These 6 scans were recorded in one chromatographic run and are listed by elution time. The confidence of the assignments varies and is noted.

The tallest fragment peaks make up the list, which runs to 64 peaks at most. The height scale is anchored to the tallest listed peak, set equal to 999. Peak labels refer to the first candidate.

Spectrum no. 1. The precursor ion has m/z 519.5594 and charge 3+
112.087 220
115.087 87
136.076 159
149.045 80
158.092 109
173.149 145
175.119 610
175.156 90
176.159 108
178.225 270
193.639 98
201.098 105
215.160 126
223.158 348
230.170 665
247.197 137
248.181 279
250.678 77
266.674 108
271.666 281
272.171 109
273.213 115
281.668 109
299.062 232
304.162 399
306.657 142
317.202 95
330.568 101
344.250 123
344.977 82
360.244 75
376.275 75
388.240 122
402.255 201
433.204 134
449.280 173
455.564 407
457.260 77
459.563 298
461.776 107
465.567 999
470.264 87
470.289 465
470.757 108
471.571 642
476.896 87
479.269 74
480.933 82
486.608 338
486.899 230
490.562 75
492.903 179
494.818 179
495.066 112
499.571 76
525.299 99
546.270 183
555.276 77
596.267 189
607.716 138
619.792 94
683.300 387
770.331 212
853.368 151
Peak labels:
- y1 +R, 175.119
- y2 +E, 304.162
- y3 +E, 433.204
- y4 +Y, 596.267
- y5 +S, 683.300
- y6 +S, 770.331
- b1 2+ +[+229.1629]-R, 193.639
- y1-NH3, 158.092
- y7-CH4SO, 853.368
- b3-H3PO4 2+, 271.666
- prec-H3PO4 3+, 486.899
- immonium R-NH3, 112.087
- immonium Y, 136.076
- whole tag, 230.170
Possible sequences:
1. [+229.1629]-RSS[+79.9663]M[+15.9949]SSYEER, 65%
2. [+229.1629]-RS[+79.9663]SM[+15.9949]SSYEER, 35%
The fragments leave the site open.

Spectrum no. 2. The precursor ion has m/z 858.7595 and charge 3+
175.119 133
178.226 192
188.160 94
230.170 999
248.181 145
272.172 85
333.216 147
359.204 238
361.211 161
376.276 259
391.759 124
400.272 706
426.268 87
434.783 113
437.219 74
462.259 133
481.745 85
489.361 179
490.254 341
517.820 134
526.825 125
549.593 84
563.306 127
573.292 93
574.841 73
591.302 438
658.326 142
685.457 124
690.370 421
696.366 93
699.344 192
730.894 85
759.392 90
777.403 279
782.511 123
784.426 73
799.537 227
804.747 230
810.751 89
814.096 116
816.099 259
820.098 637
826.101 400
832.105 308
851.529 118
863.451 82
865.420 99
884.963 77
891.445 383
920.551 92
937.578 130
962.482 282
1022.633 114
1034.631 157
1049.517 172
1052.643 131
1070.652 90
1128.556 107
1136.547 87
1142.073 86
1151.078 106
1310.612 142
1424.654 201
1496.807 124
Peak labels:
- y1 +K[+229.1629], 376.276
- y2 +I, 489.361
- y5 +PGR, 799.537
- y5 2+, 400.272
- b1 +[+229.1629]-M, 361.211
- b2 +E, 490.254
- b3 +T, 591.302
- b4 +V, 690.370
- b5 +S, 777.403
- b6 +N, 891.445
- b7 +A, 962.482
- b8 +S, 1049.517
- b9 +S, 1136.547
- b11 +SS, 1310.612
- b12 +N, 1424.654
- y4-NH3, 685.457
- y5-NH3, 782.511
- y5-NH3 2+, 391.759
- y6-H3PO4 2+, 434.783
- y8-H3PO4, 1052.643
- y8-H3PO4 2+, 526.825
- b3-H2O, 573.292
- b5-H2O, 759.392
- a1, 333.216
- a2, 462.259
- a3, 563.306
- a6, 863.451
- prec-H3PO4 3+, 826.101
- whole tag, 230.170
Possible sequences:
1. [+229.1629]-METVSNASSSSNPSS[+79.9663]PGRIK[+229.1629], 95%
Explained intensity: 59%

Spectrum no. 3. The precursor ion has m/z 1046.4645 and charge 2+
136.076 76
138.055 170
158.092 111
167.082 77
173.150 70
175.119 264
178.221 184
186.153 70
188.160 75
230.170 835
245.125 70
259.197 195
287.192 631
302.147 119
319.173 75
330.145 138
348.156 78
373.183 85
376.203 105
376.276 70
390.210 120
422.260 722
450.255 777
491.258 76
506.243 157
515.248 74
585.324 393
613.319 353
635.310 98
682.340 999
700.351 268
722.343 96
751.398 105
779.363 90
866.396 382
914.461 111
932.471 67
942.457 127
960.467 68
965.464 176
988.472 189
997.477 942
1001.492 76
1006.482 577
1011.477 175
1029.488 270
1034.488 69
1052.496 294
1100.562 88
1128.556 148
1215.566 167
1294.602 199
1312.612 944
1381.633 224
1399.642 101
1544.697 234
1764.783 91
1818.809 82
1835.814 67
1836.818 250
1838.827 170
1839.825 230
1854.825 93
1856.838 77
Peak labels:
- y1 +R, 175.119
- y3 +GS, 319.173
- y4 +A, 390.210
- y5 +T, 491.258
- y7 +GS, 635.310
- y8 +S, 722.343
- y9 +G, 779.363
- y10 +S, 866.396
- y11 +V, 965.464
- y12 +S, 1052.496
- y13 +Y, 1215.566
- y14 +P, 1312.612
- b1 +[+229.1629]-G, 287.192
- b2 +Y, 450.255
- b3 +Y, 613.319
- y1-NH3, 158.092
- y2-NH3, 245.125
- y3-NH3, 302.147
- y4-NH3, 373.183
- y12-H2O, 1034.488
- y14-H2O, 1294.602
- y15-H3PO4, 1381.633
- y16-H3PO4, 1544.697
- b4-H3PO4, 682.340
- b6-H3PO4, 942.457
- b7-H3PO4, 1029.488
- b8-H3PO4, 1128.556
- a1, 259.197
- a2, 422.260
- a3, 585.324
- prec-H3PO4 2+, 997.477
- int. PYS-H2O, 330.145
- int. PYS, 348.156
- immonium Y, 136.076
- whole tag, 230.170
Possible sequences:
1. [+229.1629]-GYYS[+79.9663]PYSVSGSGSTAGSR, 90%
2. [+229.1629]-GYYSPYS[+79.9663]VSGSGSTAGSR, 5%
The fragments leave the site open.
Explained intensity: 73%

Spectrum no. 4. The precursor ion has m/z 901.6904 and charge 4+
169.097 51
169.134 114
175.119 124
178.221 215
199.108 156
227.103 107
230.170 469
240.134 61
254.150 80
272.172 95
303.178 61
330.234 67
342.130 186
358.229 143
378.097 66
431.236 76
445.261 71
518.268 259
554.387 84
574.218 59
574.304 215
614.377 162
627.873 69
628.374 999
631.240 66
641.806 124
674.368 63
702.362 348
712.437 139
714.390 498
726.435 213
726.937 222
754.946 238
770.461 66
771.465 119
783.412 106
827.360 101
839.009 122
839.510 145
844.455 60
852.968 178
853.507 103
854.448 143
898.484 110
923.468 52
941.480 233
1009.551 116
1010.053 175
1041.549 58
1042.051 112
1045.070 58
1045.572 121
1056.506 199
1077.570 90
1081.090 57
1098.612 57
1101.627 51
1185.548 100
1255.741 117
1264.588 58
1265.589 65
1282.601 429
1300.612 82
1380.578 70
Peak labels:
- y1 +R, 175.119
- y2 +Q, 303.178
- y3 +Q, 431.236
- y4 +S, 518.268
- y6 +PV, 714.390
- y12, 1380.578
- b1 +[+229.1629]-Q, 358.229
- b2 +S, 445.261
- b3 +E, 574.304
- b4 +Q, 702.362
- b6 +PV, 898.484
- b7 +K[+229.1629], 1255.741
- b7 2+, 628.374
- b9 2+ +PV, 726.435
- b10 2+ +G, 754.946
- b15 2+, 1041.549
- y7-H3PO4, 783.412
- y8-H3PO4, 854.448
- y9-H3PO4, 941.480
- y10-H3PO4, 1056.506
- y11-H3PO4, 1185.548
- y12-H3PO4, 1282.601
- y12-H3PO4 2+, 641.806
- a1, 330.234
- a4, 674.368
- int. AP, 169.097
- int. PE-CO, 199.108
- int. PE, 227.103
- int. AAP, 240.134
- int. PVG, 254.150
- int. PED, 342.130
- int. M[+15.9949]DD, 378.097
- int. PVK[+229.1629], 554.387
- int. PVM[+15.9949]DD, 574.218
- whole tag, 230.170
- b9 2+ 13C, 726.937
- b15 2+ 13C, 1042.051
Possible sequences:
1. [+229.1629]-QSEQPVK[+229.1629]PVGPVM[+15.9949]DDAAPEDSAS[+79.9663]PVSQQR, 99%
Explained intensity: 71%

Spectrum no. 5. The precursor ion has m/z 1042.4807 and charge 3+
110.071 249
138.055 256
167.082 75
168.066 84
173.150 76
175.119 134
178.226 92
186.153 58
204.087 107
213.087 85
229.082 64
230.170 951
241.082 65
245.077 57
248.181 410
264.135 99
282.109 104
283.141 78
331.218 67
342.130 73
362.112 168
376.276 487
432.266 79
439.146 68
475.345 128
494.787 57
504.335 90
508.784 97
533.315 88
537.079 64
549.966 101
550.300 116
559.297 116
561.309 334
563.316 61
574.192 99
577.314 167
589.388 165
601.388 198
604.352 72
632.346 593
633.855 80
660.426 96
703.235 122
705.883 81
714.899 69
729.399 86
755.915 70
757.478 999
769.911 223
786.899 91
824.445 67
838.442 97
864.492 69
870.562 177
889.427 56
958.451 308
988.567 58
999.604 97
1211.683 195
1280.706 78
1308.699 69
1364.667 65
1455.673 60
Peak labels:
- y1 +K[+229.1629], 376.276
- y2 +V, 475.345
- y3 +N, 589.388
- y4 +A, 660.426
- y5 +P, 757.478
- y6 +L, 870.562
- y7 +E, 999.604
- y9 +PD, 1211.683
- y12 2+ +PPS[+79.9663], 786.899
- b1 +[+229.1629]-T, 331.218
- b2 +T, 432.266
- b3 +E, 561.309
- b4 +A, 632.346
- b5 +P, 729.399
- b6 +C[+57.0215], 889.427
- y10-H3PO4, 1280.706
- b7-H3PO4, 958.451
- b12-H3PO4, 1455.673
- a3, 533.315
- a4, 604.352
- int. PD, 213.087
- int. DE, 245.077
- int. PAN, 283.141
- int. PDE, 342.130
- int. PPS[+79.9663], 362.112
- int. PPS[+79.9663]PD, 574.192
- int. PPS[+79.9663]PDE, 703.235
- whole tag, 230.170
Possible sequences:
1. [+229.1629]-TTEAPC[+57.0215]S[+79.9663]PGSQQPPS[+79.9663]PDELPANVK[+229.1629], 95%
Explained intensity: 60%

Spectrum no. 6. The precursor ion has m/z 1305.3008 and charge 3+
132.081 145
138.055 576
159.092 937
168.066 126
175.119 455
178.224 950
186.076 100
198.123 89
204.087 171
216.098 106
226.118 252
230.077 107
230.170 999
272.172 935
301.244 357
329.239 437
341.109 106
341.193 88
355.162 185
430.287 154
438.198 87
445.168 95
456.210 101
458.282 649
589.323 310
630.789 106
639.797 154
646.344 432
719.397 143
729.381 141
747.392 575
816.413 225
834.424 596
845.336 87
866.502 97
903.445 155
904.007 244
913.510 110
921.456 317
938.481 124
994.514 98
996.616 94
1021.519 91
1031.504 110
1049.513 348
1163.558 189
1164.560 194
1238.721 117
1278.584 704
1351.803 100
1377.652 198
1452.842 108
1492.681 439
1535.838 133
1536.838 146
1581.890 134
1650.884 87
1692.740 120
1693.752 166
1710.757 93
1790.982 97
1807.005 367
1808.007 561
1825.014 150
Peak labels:
- y1 +R, 175.119
- y2 +P, 272.172
- b1 +[+229.1629]-V, 329.239
- b2 +E, 458.282
- b3 +M, 589.323
- b4 +G, 646.344
- b5 +T, 747.392
- b6 +S, 834.424
- b7 +S, 921.456
- b8 +Q, 1049.513
- b9 +N, 1163.558
- b10 +D, 1278.584
- b11 +V, 1377.652
- b12 +D, 1492.681
- b14 +MS, 1710.757
- y3-H3PO4, 341.193
- y7-H3PO4, 996.616
- y9-H3PO4, 1238.721
- y10-H3PO4, 1351.803
- y11-H3PO4, 1452.842
- y12-H3PO4, 1581.890
- y14-H3PO4, 1807.005
- y14-H3PO4 2+, 904.007
- b5-H2O, 729.381
- b6-H2O, 816.413
- b7-H2O, 903.445
- b8-H2O, 1031.504
- b14-H2O, 1692.740
- a1, 301.244
- a2, 430.287
- a5, 719.397
- a8, 1021.519
- int. PQ-CO, 198.123
- int. SQ, 216.098
- int. PQ, 226.118
- int. ND, 230.077
- int. PQE, 355.162
- int. SQND, 445.168
- int. PQET, 456.210
- immonium W, 159.092
- whole tag, 230.170
- b9 13C, 1164.560
- b14-H2O 13C, 1693.752
- y14-H3PO4 13C, 1808.007
Possible sequences:
1. [+229.1629]-VEMGTSSQNDVDMSWIPQETLNQINK[+229.1629]AS[+79.9663]PR, 99%
Explained intensity: 78%

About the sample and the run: Sample origin: Mus musculus. Phosphoproteomic comparison of IRE1 knockout mouse embryonic fibroblasts with knockout cells re-expressing HA-tagged IRE1, grown in 25 mM glucose medium. Biological replicates of both genotypes were TMT-labelled, pooled and analysed in a single multiplexed run after phosphopeptide enrichment. Digest: trypsin. Fragmentation by HCD; spectra measured on Orbitrap Fusion Lumos.